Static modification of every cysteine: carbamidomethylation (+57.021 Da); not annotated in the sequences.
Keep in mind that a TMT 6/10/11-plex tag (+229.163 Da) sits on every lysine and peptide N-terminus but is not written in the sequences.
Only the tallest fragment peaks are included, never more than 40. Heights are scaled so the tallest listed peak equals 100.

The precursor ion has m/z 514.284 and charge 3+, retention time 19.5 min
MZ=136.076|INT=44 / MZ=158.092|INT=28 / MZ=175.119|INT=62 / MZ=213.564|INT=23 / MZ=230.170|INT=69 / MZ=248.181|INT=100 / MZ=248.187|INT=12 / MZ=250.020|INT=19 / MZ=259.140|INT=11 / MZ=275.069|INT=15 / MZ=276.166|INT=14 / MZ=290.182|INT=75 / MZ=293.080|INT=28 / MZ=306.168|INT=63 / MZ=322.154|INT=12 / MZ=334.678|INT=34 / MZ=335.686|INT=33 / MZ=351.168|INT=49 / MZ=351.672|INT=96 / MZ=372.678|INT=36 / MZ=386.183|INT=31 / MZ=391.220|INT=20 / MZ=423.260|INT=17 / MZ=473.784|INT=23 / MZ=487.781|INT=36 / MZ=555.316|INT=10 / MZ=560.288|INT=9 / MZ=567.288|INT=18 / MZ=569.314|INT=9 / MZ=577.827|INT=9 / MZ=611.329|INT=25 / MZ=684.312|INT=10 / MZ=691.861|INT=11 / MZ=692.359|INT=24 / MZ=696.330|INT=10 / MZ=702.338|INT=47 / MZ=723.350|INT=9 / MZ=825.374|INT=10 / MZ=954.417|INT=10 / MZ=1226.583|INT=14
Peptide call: KEEEYQTR (secure, 99%)
Calculated mass: 1539.8299 Da
Backbone bonds with an ion: 7 of 7
Measured neutral mass: 1539.830 Da
Assignments: Imm-Y at 136.076; y1-NH3 at 158.092; y1 at 175.119; intact tag at 230.170; y2-NH3 at 259.140; y2 at 276.166; b3++ at 423.260; b4++ at 487.781; y4 at 567.288; b5++ at 569.314; y5 at 696.330; y6 at 825.374; y7 at 954.417

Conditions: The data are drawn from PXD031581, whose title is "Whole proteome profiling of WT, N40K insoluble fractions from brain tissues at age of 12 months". Sample: Mus musculus. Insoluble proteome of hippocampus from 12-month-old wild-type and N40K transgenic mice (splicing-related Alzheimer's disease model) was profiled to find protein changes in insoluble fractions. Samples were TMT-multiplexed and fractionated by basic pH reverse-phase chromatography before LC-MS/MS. Sample details: run type: fraction series; material: hippocampus; time: 12 months of age; extract: RIPA-insoluble fraction (8 M urea, 2% SDS); tmt mix: wild type and N40K transgenic; fraction: 29. Protease used: trypsin. Instrument: Q Exactive HF, HCD.